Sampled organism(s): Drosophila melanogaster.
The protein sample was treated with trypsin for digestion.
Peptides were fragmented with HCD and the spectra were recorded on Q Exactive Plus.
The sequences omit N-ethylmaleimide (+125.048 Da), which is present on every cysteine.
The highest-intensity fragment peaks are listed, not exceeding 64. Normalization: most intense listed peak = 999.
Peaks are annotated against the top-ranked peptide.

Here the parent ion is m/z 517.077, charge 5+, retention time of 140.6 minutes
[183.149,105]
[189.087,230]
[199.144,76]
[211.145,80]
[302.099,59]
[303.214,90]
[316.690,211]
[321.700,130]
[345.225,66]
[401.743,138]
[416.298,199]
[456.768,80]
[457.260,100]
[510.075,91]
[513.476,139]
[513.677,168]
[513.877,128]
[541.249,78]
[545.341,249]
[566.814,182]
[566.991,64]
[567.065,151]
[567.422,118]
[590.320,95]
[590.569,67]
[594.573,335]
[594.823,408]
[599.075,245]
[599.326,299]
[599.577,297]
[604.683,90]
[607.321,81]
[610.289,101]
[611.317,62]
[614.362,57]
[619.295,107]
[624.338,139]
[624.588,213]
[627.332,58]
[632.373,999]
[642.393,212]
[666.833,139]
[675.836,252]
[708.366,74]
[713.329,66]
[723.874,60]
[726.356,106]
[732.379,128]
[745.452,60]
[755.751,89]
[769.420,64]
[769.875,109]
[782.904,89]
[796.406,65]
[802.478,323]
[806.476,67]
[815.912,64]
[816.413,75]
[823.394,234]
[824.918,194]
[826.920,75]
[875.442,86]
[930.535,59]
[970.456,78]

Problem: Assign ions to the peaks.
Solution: y2 +KR 303.214, y3 +I 416.298, y4 +E 545.341, y5 +S 632.373, y5²⁺ 316.690, y6 +I 745.452, y7 +G 802.478, y7²⁺ 401.743, y8 +Q 930.535, y14³⁺ 566.991, y15³⁺ +I 604.683, b2 +ST 189.087, b12²⁺ 713.329, b13²⁺ +L 769.875, y5-H2O 614.362, y8-H2O²⁺ 456.768, y8-NH3²⁺ 457.260, parent-H2O⁵⁺ 513.476, parent-NH3⁵⁺ 513.677, parent-NH3⁵⁺ iso1 513.877

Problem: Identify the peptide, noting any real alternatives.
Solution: STESDHLIQREELLQGISEIKR
Posterior probability: 0.99

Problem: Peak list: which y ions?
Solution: y2, y3, y4, y5, y6, y7, y8, y14 and y15.

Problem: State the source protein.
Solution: Nucleoprotein TPR (Mgtor, A1Z8P9), residues 287 to 308; the same sequence is also encoded elsewhere (other genes: 1).